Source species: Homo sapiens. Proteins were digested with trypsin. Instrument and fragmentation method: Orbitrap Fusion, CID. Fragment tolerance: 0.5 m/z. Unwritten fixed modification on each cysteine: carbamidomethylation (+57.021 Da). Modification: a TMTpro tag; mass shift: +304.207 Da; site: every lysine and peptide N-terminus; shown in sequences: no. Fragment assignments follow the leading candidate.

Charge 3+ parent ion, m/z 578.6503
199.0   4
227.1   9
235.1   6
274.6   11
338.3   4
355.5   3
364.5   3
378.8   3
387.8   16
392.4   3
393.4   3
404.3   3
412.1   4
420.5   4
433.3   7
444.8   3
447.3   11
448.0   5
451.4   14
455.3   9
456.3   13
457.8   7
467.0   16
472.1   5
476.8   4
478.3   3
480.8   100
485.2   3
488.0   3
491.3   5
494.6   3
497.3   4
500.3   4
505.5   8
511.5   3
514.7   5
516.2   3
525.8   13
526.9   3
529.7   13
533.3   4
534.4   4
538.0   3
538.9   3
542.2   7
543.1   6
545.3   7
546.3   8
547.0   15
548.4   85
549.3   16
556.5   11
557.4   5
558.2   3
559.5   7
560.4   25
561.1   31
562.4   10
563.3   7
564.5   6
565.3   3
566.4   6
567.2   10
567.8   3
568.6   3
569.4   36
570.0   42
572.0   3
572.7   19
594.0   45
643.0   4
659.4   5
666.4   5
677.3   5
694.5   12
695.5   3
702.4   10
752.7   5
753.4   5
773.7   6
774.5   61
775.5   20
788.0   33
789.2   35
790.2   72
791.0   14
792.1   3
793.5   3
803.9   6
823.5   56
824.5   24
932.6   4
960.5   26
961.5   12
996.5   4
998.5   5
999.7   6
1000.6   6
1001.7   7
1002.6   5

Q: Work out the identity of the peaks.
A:
451.4	y1
548.4	y2
774.5	y4
387.8	y4++
456.3	y5++
556.5	y7++
566.4	b3
694.5	b5
823.5	b6
960.5	b7
480.8	b7++
529.7	b8++
594.0	b9++
659.4	y3-H2O
447.3	y5-H2O++
572.7	precursor-H2O+++
549.3	y2 13C
695.5	b5 13C
775.5	y4 13C
824.5	b6 13C
961.5	b7 13C

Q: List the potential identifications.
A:
1. SSSGAEHPEPK, probability 99%

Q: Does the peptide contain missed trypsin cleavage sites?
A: Missed cleavages: none.

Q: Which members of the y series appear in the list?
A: y1, y2, y4, y5 and y7.

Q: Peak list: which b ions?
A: b3, b5, b6, b7, b8 and b9.